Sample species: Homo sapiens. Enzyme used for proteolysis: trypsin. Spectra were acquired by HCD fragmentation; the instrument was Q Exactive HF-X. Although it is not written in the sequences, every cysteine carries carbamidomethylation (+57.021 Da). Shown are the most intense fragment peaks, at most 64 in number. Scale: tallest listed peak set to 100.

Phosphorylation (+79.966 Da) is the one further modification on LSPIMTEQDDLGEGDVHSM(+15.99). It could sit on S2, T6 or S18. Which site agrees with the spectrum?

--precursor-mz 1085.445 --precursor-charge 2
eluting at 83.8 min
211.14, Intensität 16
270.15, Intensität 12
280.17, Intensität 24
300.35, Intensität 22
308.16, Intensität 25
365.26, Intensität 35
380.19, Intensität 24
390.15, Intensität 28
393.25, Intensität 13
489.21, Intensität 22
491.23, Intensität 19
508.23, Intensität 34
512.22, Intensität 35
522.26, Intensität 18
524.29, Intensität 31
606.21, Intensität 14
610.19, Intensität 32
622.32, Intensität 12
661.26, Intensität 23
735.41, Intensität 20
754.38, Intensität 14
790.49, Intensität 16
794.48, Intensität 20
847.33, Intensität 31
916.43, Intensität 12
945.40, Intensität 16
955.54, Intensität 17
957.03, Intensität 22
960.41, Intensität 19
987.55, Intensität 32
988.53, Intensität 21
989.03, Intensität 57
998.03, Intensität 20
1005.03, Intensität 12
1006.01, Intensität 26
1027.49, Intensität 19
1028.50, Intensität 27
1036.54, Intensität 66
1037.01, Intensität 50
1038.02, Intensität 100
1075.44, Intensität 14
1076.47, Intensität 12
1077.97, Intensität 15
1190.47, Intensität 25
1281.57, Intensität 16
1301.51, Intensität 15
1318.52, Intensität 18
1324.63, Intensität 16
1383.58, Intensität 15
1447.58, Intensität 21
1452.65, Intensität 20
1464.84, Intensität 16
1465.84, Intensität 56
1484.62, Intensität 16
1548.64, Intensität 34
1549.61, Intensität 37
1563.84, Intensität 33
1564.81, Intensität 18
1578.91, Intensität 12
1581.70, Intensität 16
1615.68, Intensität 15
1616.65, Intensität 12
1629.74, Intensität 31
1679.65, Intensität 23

Agreement with b4 at 491.23, y17^2+ at 945.40 and y15 at 1679.65 is found for S2 but not for T6. On the basis of y3 at 390.15, y8 at 847.33 and y14 at 1548.64, the site that fits is S2, not S18. The modification is placed on S2, which gives LS(+79.97)PIMTEQDDLGEGDVHSM(+15.99).

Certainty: very strong
Assigned peaks:
- y3, 390.15
- y4, 489.21
- y6, 661.26
- y8, 847.33
- y9, 960.41
- y10, 1075.44
- y11, 1190.47
- y12, 1318.52
- y13, 1447.58
- y14, 1548.64
- y15, 1679.65
- y17^2+, 945.40
- b4, 491.23
- y12-17, 1301.51
- y13-64, 1383.58
- y14-64, 1484.62
- b3-98, 280.17
- b4-98, 393.25
- b5-98, 524.29
- b7-98, 754.38
- b14-17, 1549.61